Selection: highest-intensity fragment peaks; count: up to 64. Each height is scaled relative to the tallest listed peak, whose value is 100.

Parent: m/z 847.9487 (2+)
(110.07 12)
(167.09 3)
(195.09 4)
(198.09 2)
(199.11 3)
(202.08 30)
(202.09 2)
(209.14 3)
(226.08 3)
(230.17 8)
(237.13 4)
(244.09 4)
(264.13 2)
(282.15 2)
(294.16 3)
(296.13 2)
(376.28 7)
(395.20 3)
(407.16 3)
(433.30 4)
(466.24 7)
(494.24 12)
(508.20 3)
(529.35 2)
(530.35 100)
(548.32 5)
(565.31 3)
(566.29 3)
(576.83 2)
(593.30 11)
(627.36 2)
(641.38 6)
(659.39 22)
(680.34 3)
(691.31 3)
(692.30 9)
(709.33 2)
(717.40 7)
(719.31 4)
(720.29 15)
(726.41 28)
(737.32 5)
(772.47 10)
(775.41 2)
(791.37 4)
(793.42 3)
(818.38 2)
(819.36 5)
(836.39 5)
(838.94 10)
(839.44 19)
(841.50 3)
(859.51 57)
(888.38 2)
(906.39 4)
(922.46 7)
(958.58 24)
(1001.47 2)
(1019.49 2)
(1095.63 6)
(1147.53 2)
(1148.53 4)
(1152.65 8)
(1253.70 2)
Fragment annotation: 376.28 = y1; 433.30 = y2; 530.35 = y3; 659.39 = y4; 772.47 = y5; 859.51 = y6; 958.58 = y7; 1095.63 = y8; 548.32 = y8^2; 1152.65 = y9; 576.83 = y9^2; 1253.70 = y10; 627.36 = y10^2; 726.41 = y12^2; 244.09 = b2; 737.32 = b7; 836.39 = b8; 641.38 = y4-H2O; 841.50 = y6-H2O; 717.40 = y12-H2O^2; 775.41 = y13-NH3^2; 226.08 = b2-H2O; 719.31 = b7-H2O; 720.29 = b7-NH3; 818.38 = b8-H2O; 819.36 = b8-NH3; 906.39 = b9-NH3; 1147.53 = b11-H2O; 1148.53 = b11-NH3; 709.33 = a7; 838.94 = parent-H2O^2; 839.44 = parent-NH3^2; 167.09 = int GH-CO; 195.09 = int GH; 199.11 = int PT; 209.14 = int HV-CO; 237.13 = int HV; 294.16 = int GHV; 296.13 = int TGH; 395.20 = int TGHV; 494.24 = int PTTGH; 593.30 = int PTTGHV; 110.07 = H immonium; 230.17 = tag ion
Candidate: QDPTTGHVSLEPGK[+229.1629] (0.99)
Mods: a TMT 6/10/11-plex tag on K14 | Molecular formula: C70[13C]4H120N19[15N]O25 | Intensity explained: 83% | Backbone bonds with an ion: 11 of 13 | Residues the ladder does not order: Q1-D2, P3-T4

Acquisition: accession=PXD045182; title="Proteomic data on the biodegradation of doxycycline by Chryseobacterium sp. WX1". The sample was sourced from Chryseobacterium sp. P567. Conditions of this sample: strain: WX1; material: cells; time: 24 h; medium: doxycycline degradation medium. Protease for the digest: trypsin. Acquisition: HCD on Orbitrap Exploris 480.